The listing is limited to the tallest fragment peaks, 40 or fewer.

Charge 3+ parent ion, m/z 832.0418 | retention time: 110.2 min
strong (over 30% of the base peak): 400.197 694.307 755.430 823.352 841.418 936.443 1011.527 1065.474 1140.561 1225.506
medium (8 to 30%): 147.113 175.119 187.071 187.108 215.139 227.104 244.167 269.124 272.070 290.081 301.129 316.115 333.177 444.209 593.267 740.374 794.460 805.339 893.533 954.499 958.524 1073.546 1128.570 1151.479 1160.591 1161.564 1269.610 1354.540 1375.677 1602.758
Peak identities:
mz,ion
823.352,y7
936.443,y8
694.307,y6
841.418,b7
1065.474,y9
1225.506,y10
1140.561,b10
1011.527,b9
187.071,internal GE
444.209,y4-H2O
1269.610,b11
740.374,b6
147.113,y1
290.081,internal EC(cam)
954.499,b8
593.267,y5
272.070,internal EC(cam)-H2O
333.177,y3
316.115,internal GEE
805.339,y7-H2O
1354.540,y11
215.139,internal TL
Ranking:
#1 VIHNEFTLGEEC(cam)ELETMT(fo)GEK | 80%
#2 VIHNEFTLGEEC(cam)ELET(fo)MTGEK | 5%
The site of the modification is ambiguous.
Protein: Fatty acid-binding protein, liver (Fabp1, P02692); Location: 58-78; Taxon: Rattus norvegicus; Neutral mass: 2493.104 Da

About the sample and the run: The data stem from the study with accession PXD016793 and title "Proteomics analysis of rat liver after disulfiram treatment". Biological source: Rattus norvegicus. Experimental condition: strain: Sprague-Dawley; material: liver; treatment: none (standard diet alone); dose: 0 mg/kg body weight; medium: standard diet; time: 12 weeks. The peptides come from proteins digested with trypsin. Data were collected with HCD fragmentation on Q Exactive.